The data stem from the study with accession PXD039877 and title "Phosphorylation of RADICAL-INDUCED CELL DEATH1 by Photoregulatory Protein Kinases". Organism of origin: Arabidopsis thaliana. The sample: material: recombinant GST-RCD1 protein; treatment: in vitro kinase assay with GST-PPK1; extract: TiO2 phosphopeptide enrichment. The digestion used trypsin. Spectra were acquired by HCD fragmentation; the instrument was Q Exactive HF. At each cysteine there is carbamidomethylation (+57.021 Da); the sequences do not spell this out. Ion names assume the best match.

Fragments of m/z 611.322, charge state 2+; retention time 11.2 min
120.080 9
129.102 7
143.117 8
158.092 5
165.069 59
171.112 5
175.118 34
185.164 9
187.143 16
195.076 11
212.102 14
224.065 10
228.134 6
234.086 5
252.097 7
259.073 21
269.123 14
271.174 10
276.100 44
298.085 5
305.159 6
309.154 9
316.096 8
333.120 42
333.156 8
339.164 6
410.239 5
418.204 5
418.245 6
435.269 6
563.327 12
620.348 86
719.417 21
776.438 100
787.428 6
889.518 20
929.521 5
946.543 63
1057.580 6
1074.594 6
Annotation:
ion	m/z
y1+ +R	175.118
y3+ +FI	435.269
y5+ +GA	563.327
y6+ +G	620.348
y7+ +V	719.417
y8+ +G	776.438
y9+ +L	889.518
y10+ +G	946.543
y11+ +Q	1074.594
b2+ +M[+15.9949]Q	276.100
b3+ +G	333.120
y1-NH3+	158.092
y2-NH3+	271.174
y3-NH3+	418.245
y10-NH3+	929.521
y11-NH3+	1057.580
b2-CH4SO+	212.102
b2-NH3+	259.073
b3-CH4SO+	269.123
b3-NH3+	316.096
internal GL-CO	143.117
internal GL	171.112
internal GLG	228.134
internal GGAF	333.156
imm F	120.080
Sequence: M[+15.9949]QGLGVGGAFIR
Probability: 0.99
Mods: oxidation on M1
Formula: C53H88N16O15S
Calculated monoisotopic mass: 1220.6336 Da
Share of listed intensity explained: 77%
Specificity: one end was not made by the enzyme
Residues the ladder does not order: G8-A9, F10-I11